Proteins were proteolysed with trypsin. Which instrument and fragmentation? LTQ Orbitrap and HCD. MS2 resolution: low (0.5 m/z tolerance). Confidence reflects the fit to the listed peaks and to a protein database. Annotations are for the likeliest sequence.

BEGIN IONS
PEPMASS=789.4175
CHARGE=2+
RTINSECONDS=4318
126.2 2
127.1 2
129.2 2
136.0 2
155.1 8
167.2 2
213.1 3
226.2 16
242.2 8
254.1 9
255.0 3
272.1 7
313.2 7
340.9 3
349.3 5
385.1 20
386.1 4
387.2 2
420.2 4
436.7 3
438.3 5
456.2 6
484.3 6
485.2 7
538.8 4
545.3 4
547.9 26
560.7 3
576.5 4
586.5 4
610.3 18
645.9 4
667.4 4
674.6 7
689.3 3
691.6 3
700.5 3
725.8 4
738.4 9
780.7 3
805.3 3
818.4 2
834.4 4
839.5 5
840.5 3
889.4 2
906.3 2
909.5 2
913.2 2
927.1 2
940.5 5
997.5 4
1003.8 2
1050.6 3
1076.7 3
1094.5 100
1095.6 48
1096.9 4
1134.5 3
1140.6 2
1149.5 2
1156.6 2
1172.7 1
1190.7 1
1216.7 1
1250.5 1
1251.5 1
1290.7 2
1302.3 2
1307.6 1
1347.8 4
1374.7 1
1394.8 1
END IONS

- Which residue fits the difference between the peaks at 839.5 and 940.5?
  The peaks are 101.0 apart, matching threonine (T) with residue mass 101.0.

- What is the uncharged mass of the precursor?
  First m/z − 1.00728, then × 2: 1576.820 Da.

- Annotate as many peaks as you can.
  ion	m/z
b2-H2O+	213.1
y2-H2O+	254.1
y2+	272.1
b4+	385.1
b4+ 13C	386.1
y8++	420.2
a5+	456.2
b5+	484.3
y11++	547.9
y5+	610.3
y7+	738.4
y8+	839.5
y8+ 13C	840.5
y9+	940.5
y10+	997.5
y11-H2O+	1076.7
y11+	1094.5
y11+ 13C	1095.6
y14+	1347.8

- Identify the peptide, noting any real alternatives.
  (+42.01)-TSPGVPGTTGAPLQPR
Match probability: 99%
Other contenders: -

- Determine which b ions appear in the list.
  b4 and b5.

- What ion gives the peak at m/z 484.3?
  The annotation at m/z 484.3 is b5+, which stands for the first 5 residues (TSPGV), charge 1+.

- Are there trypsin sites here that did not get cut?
  It has none.